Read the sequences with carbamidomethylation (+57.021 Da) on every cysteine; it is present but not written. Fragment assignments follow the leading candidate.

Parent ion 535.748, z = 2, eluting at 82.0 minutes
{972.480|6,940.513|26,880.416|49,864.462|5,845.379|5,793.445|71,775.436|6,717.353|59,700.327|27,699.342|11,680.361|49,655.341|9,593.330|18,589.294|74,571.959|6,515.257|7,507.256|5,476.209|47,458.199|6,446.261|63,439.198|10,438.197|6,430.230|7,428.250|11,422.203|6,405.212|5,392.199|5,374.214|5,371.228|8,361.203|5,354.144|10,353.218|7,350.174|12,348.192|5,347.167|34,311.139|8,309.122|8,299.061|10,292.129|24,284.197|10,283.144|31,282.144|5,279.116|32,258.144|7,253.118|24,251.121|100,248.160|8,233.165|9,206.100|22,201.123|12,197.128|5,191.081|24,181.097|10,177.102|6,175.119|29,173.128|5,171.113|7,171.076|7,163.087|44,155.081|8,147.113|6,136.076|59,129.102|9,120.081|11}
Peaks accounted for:
y1+ +R: 175.119
y3+ +GD: 347.167
y4+ +E: 476.209
y5+ +I: 589.294
y6+ +Q: 717.353
y7+ +Y: 880.416
b1+ +(+43.01)-F: 191.081
b2+ +Y: 354.144
y4-H2O+: 458.199
y6-H2O+: 699.342
y6-NH3+: 700.327
y6-H2O++: 350.174
a1+: 163.087
int YQ: 292.129
int YQI: 405.212
imm(F): 120.081
imm(Y): 136.076
Best candidate: (+43.01)-FYQIEGDR
Assignment confidence: probable
Chemical formula: C47H67N13O16; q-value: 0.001; Source protein: Cartilage intermediate layer protein 1 (CILP, O75339); Taxon: Homo sapiens; Precursor neutral mass: 1069.481 Da; Order not fixed by the main ion series: G6-D7

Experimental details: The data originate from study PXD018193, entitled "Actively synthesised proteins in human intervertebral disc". The origin of the sample is Homo sapiens. The proteins underwent trypsin digestion. Fragmentation: HCD; instrument: Orbitrap Fusion Lumos.